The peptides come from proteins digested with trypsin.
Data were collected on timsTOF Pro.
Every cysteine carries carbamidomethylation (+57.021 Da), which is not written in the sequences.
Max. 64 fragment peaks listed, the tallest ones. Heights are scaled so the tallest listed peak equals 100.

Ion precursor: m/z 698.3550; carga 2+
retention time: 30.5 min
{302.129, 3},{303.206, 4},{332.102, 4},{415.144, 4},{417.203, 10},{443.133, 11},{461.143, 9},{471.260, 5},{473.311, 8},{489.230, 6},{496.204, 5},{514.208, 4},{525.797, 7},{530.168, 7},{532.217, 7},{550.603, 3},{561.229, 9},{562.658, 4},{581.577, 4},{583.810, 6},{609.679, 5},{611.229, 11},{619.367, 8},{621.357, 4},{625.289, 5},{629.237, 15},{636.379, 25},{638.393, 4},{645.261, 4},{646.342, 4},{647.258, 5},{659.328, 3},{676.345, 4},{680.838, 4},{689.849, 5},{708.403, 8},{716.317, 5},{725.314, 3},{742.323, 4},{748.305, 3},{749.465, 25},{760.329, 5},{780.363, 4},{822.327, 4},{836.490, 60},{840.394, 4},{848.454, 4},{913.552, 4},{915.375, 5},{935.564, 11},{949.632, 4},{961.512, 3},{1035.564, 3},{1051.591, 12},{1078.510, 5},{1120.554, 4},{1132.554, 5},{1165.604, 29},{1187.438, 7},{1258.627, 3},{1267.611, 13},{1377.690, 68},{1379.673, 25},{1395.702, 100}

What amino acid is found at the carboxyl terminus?
Lysine (K).

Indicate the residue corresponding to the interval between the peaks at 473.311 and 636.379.
The distance between the peaks is 163.068, which fits the residue mass of tyrosine (Y), 163.063.

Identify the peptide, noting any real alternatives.
ETDDVSIYAVRK
Confidence: 0.99

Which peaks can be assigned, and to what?
303.206 y2, 443.133 b4-H2O, 461.143 b4, 473.311 y4, 525.797 y9^2, 619.367 y5-NH3, 625.289 b11^2, 629.237 b6-H2O, 636.379 y5, 647.258 b6, 689.849 parent-NH3^2, 742.323 b7-H2O, 749.465 y6, 760.329 b7, 836.490 y7, 935.564 y8, 1165.604 y10, 1395.702 parent

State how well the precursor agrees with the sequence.
The expected m/z is 698.3594, making the error -6.2 ppm.